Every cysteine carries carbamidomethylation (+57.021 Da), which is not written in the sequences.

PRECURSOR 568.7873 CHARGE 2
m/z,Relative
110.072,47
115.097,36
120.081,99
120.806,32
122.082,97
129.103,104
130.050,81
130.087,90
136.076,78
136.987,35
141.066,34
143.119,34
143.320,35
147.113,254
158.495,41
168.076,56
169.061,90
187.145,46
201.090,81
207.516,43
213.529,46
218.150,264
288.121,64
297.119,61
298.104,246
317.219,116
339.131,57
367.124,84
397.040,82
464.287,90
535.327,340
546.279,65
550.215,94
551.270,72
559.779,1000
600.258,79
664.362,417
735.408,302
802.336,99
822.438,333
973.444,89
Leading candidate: QGESAEAFVAK
Est. probability: 0.99
Other candidates: none found
Calculated mass: 1135.5510 Da
Precursor error: +8.0 ppm
Cleavages seen: 8 of 10
From protein: U3 small nucleolar RNA-associated protein 6 homolog (UTP6, Q9NYH9)
Taxon: Homo sapiens
Peak annotations: parent-H2O++ at 559.779, y6+ at 664.362, y5+ at 535.327, y8+ at 822.438, y7+ at 735.408, y2+ at 218.150, y1+ at 147.113, b3-NH3+ at 298.104, y3+ at 317.219, y1-H2O+ at 129.103, imm F at 120.081, b8-H2O+ at 802.336, b2-NH3+ at 169.061, y1-NH3+ at 130.087, y4+ at 464.287, internal AE at 201.090, internal ESA at 288.121, b3-H2O+ at 297.119, b2-H2O+ at 168.076

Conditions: The origin of the sample is Homo sapiens. Fragmentation method: HCD.